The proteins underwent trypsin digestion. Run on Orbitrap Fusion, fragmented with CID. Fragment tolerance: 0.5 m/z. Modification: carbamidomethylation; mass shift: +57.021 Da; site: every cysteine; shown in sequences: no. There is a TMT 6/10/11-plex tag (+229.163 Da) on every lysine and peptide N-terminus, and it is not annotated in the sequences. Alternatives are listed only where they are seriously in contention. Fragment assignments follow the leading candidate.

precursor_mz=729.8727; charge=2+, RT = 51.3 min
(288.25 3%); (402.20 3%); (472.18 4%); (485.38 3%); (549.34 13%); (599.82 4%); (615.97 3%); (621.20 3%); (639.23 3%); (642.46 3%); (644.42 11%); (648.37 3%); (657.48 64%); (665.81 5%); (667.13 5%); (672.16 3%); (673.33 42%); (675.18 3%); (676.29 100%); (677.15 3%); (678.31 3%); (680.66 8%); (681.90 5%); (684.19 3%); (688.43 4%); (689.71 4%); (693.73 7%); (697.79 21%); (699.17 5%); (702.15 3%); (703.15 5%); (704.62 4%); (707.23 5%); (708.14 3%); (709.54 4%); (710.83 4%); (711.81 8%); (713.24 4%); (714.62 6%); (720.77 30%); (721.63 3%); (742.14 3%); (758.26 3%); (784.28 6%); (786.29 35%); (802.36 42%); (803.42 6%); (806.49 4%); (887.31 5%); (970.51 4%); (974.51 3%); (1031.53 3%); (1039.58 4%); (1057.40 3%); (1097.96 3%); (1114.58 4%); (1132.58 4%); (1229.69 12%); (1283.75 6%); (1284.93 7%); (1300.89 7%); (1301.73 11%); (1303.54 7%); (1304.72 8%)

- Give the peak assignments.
  y2+ 288.25
y4+ 402.20
y5-NH3+ 472.18
b3+ 485.38
b5-H2O+ 639.23
b5+ 657.48
y7+ 673.33
prec-H2O++ 720.77
y8-H2O+ 784.28
b6+ 786.29
y8+ 802.36
y8+ iso1 803.42
b8+ 970.51
y10+ 974.51
y11+ 1031.53
b9-H2O+ 1039.58
b9+ 1057.40
y12+ 1132.58

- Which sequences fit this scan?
  1) PTGGDEPSSGGLR [99%]

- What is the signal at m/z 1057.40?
  The signal at m/z 1057.40 is annotated b9+: the first 9 residues (PTGGDEPSS), charge 1+.

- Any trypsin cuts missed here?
  The peptide contains none.

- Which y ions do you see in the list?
  y2, y4, y7, y8, y10, y11 and y12.